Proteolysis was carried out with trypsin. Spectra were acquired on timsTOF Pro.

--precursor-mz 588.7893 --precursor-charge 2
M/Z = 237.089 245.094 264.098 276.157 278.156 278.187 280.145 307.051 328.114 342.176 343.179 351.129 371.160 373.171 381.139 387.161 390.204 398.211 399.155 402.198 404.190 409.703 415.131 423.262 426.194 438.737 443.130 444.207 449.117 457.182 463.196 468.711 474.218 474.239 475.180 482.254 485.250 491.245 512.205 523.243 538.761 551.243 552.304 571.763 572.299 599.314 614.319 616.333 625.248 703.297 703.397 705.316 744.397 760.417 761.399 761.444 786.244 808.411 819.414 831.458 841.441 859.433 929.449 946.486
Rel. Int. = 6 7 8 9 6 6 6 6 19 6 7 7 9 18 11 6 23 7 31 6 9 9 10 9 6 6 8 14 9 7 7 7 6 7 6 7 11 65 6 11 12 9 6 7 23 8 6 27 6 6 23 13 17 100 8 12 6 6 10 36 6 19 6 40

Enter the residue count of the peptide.
11 residues.

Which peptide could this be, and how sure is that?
{"ETDAGIVTNEK": "99%"}

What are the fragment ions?
276.157 (y2), 390.204 (y3), 491.245 (y4), 703.397 (y6), 760.417 (y7), 831.458 (y8), 946.486 (y9), 373.171 (y3-17), 474.218 (y4-17), 572.299 (y5-18), 929.449 (y9-17), 328.114 (b3-18), 399.155 (b4-18), 444.207 (VTNE internal)

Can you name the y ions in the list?
y2, y3, y4, y6, y7, y8 and y9.